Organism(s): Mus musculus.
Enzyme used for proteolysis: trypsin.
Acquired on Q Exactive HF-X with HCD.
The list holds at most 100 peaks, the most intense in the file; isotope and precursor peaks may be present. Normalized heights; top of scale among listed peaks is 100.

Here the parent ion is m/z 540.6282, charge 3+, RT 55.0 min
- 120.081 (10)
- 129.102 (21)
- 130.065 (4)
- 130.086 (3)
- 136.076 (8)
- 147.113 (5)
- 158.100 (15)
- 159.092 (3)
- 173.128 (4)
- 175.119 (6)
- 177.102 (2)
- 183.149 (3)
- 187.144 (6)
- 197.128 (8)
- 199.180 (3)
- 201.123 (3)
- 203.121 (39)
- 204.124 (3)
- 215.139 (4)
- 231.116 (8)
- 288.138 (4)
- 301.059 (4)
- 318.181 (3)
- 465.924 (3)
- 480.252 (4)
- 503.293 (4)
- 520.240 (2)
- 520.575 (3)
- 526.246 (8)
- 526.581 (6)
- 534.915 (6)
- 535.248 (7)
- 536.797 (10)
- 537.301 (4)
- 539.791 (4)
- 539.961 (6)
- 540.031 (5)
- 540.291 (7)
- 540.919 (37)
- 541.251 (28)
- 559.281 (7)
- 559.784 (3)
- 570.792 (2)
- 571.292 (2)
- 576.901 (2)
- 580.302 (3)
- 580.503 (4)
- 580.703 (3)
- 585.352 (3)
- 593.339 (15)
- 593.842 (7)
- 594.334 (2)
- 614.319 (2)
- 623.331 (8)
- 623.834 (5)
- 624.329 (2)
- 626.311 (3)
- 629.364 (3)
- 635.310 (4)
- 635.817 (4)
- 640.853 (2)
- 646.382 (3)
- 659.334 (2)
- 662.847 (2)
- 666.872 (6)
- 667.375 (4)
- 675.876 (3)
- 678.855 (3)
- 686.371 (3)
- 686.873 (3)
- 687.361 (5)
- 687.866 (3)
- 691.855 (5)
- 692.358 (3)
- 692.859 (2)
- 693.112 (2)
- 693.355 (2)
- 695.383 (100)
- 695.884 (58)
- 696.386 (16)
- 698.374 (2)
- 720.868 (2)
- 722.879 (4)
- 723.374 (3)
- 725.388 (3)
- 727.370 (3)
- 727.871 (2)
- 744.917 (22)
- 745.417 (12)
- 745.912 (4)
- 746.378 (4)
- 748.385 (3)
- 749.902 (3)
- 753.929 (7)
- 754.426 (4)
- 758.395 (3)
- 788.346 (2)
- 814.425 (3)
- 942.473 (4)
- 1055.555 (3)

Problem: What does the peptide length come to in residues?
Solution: 15 residues.

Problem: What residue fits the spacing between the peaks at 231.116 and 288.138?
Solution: Taking the difference yields 57.022, in agreement with glycine (G), residue mass 57.021.

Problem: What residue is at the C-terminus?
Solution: Arginine, symbol R.

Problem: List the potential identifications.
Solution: MVGFIIGRGGEQISR (prob. 0.99)

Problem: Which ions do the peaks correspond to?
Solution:
y13++	695.383
y13++ isotope	695.884
a2	203.121
y14++	744.917
y13++ 2nd isotope	696.386
y11++	593.339
y14++ isotope	745.417
imm. F	120.081
y10++	536.797
b2	231.116
y11++ isotope	593.842
y12++	666.872
y1	175.119
y10++ isotope	537.301
y7	746.378
y4	503.293
y9-NH3	942.473
y9++	480.252
b3	288.138
int IS-CO	173.128
y12++ isotope	667.375
y14++ 2nd isotope	745.912
int GFI	318.181
y10-NH3	1055.555
y13-NH3++	686.873
y13-H2O++	686.371
int IS	201.123
a2 isotope	204.124
y5-H2O	614.319